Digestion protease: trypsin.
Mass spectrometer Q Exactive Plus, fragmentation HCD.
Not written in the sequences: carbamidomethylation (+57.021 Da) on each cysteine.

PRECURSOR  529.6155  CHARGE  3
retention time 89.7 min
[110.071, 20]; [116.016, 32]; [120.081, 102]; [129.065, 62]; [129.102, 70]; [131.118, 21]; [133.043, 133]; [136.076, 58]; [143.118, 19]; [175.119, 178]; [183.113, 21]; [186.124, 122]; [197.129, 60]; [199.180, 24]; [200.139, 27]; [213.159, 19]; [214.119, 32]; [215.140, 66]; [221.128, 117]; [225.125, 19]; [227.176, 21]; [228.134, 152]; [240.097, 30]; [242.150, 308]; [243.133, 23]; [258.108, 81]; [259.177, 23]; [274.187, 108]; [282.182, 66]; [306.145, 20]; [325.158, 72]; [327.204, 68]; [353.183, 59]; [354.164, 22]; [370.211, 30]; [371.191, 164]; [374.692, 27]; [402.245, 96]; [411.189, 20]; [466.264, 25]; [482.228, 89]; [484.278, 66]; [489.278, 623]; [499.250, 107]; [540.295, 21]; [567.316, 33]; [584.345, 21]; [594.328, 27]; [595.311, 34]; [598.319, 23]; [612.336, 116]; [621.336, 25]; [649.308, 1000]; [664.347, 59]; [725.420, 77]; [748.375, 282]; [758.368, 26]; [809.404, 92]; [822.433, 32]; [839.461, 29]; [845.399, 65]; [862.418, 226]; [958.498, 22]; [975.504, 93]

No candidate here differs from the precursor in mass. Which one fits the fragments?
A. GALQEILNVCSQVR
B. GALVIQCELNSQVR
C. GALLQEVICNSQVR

Best fit: A

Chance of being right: 99%
Assigned peaks:
649.308 y5
489.278 y4
242.150 b3
748.375 y6
862.418 y7
175.119 y1
371.191 int(LQE)
228.134 int(LN)
133.043 immonium C(cam)
186.124 int(NV-28)
612.336 b6
274.187 y2
499.250 b5
402.245 y3
975.504 y8
482.228 b5-17
258.108 int(QE)
725.420 b7
325.158 y5^2
327.204 int(LNV)
215.140 int(EI-28)
484.278 int(LQEI)
845.399 y7-17
129.065 b2
664.347 y11-18^2
353.183 b4-17
595.311 b6-17
822.433 b8-17
214.119 int(NV)
240.097 int(QE-18)
370.211 b4
839.461 b8
594.328 b6-18
200.139 int(LN-28)
374.692 y6^2
199.180 int(IL-28)
243.133 int(EI)
227.176 int(IL)
225.125 int(EI-18)